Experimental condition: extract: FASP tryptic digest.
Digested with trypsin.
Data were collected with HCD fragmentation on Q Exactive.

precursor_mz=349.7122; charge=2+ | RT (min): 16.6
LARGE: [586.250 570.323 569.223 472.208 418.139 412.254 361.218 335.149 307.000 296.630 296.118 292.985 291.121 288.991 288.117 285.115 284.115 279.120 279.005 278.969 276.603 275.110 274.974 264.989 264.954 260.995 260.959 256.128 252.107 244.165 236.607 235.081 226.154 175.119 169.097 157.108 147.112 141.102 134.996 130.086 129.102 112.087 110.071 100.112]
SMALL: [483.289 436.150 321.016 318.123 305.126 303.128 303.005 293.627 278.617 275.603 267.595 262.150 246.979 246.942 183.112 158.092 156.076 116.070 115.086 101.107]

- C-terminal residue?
  It is lysine (K).

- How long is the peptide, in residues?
  Residues: 7.

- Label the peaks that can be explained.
  101.11 [a1] | 129.10 [y1-18] | 130.09 [y1-17] | 147.11 [y1] | 226.15 [y2-18] | 244.17 [y2] | 412.25 [y4] | 483.29 [y5] | 570.32 [y6]

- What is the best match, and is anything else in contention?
  KSAPAPK
How sure: confident